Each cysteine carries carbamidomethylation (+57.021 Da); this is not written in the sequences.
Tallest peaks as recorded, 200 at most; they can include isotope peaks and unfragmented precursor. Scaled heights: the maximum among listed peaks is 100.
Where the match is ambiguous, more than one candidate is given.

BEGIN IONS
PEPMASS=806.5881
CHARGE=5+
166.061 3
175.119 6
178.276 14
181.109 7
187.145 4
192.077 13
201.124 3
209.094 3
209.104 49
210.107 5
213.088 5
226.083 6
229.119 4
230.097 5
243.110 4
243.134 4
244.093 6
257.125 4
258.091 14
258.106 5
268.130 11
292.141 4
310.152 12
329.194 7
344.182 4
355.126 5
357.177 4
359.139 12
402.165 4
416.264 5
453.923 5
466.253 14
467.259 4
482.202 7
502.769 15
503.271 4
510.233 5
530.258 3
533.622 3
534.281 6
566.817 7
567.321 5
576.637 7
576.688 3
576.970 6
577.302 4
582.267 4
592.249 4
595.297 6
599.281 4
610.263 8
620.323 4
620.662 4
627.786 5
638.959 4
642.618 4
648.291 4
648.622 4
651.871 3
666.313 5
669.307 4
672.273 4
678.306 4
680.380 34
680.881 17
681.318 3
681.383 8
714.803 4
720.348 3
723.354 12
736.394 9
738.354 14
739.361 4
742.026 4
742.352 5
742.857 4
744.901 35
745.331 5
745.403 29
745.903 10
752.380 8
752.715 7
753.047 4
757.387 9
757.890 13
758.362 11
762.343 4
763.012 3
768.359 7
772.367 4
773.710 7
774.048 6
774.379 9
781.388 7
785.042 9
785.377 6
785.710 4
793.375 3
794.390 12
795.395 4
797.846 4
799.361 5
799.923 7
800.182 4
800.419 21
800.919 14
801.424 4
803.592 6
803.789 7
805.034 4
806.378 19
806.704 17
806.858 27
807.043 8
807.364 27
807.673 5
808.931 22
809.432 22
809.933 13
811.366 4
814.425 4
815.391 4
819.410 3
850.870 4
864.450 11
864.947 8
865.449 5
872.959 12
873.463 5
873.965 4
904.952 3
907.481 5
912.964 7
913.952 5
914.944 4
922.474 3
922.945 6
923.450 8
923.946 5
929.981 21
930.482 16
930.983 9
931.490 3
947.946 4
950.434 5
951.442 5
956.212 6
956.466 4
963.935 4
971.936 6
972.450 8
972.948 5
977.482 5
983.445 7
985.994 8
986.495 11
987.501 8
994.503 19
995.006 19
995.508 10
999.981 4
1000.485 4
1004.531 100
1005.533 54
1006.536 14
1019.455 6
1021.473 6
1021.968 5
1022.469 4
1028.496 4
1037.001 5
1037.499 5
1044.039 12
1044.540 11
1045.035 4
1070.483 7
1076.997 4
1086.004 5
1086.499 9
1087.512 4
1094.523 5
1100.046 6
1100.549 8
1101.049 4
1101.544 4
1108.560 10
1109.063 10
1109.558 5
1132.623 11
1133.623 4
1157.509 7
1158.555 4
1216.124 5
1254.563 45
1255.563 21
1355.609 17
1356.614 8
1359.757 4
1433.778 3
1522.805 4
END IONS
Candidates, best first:
* AHTGDGAKPDS[Phospho]PQKETLEVENQQEGGLKPLAQEHGPR (confidence 98%)
Mods: phosphorylation on S11 | Elemental formula: C166H267N52O63P | Calculated monoisotopic mass: 4027.9025 Da | Precursor mass error: +0.4 ppm | Explained intensity: 61% | Observed mass: 4027.904 Da
Peak annotations: 175.119 (y1), 181.109 (a2), 201.124 (internal EV-CO), 209.104 (b2), 210.107 (b2 isotope), 213.088 (internal PD), 226.083 (internal EN-H2O), 229.119 (internal EV), 243.110 (internal NQ), 243.134 (internal LE), 244.093 (internal EN), 257.125 (internal QQ), 258.106 (internal QE), 292.141 (b3-H2O), 310.152 (b3), 329.194 (y3), 344.182 (internal ETL), 357.177 (internal EGGL), 453.923 (y13+++), 466.253 (y4), 467.259 (y4 isotope), 482.202 (b5), 502.769 (y9++), 503.271 (y9++ isotope), 510.233 (b11-H3PO4++), 566.817 (y10++), 567.321 (y10++ isotope), 582.267 (a7), 592.249 (b7-H2O), 595.297 (y5), 610.263 (b7), 620.323 (y17+++), 620.662 (y17+++ isotope), 648.291 (b18+++), 648.622 (b18+++ isotope), 651.871 (y12++), 680.380 (y13++), 680.881 (y13++ isotope), 681.318 (b19+++), 681.383 (y13++ 2nd isotope), 720.348 (b8-H2O), 723.354 (y6), 736.394 (y14-NH3++), 738.354 (b8), 739.361 (b8 isotope), 744.901 (y14++), 745.403 (y14++ isotope), 745.903 (y14++ 2nd isotope), 762.343 (b21+++), 794.390 (y7), 795.395 (y7 isotope), 799.923 (y15-H2O++), 800.419 (y15-NH3++), 800.919 (y15-NH3++ isotope), 801.424 (y15-NH3++ 2nd isotope), 808.931 (y15++), 809.432 (y15++ isotope), 809.933 (y15++ 2nd isotope), 850.870 (b16++), 864.450 (y16-NH3++), 864.947 (y16-NH3++ isotope), 865.449 (y16-NH3++ 2nd isotope), 872.959 (y16++), 873.463 (y16++ isotope), 873.965 (y16++ 2nd isotope), 907.481 (y8), 922.945 (b18-H3PO4++), 923.450 (b18-H3PO4++ isotope), 923.946 (b18-H3PO4++ 2nd isotope), 929.981 (y17++), 930.482 (y17++ isotope), 930.983 (y17++ 2nd isotope), 931.490 (y17++ 3rd isotope), 950.434 (b10), 951.442 (b10 isotope), 971.936 (b18++), 972.450 (b18++ isotope), 972.948 (b18++ 2nd isotope), 985.994 (y18-NH3++), 986.495 (y18-NH3++ isotope), 994.503 (y18++), 995.006 (y18++ isotope), 995.508 (y18++ 2nd isotope), 1004.531 (y9), 1005.533 (y9 isotope), 1006.536 (y9 2nd isotope), 1019.455 (b11-H3PO4), 1021.473 (b19++), 1021.968 (b19++ isotope), 1022.469 (b19++ 2nd isotope), 1037.001 (b20-H3PO4++), 1037.499 (b20-H3PO4++ isotope), 1044.039 (y19++), 1044.540 (y19++ isotope), 1045.035 (y19++ 2nd isotope), 1100.046 (y20-NH3++), 1100.549 (y20-NH3++ isotope), 1101.049 (y20-NH3++ 2nd isotope), 1101.544 (y20-NH3++ 3rd isotope), 1108.560 (y20++), 1109.063 (y20++ isotope), 1109.558 (y20++ 2nd isotope), 1132.623 (y10), 1133.623 (y10 isotope), 1359.757 (y13)

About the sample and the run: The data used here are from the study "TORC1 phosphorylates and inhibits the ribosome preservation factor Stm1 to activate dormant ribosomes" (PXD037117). The study covers Saccharomyces cerevisiae and Homo sapiens. Sample conditions: extract: phosphopeptides (Fe(III)-IMAC enrichment). Which instrument? Orbitrap Fusion Lumos.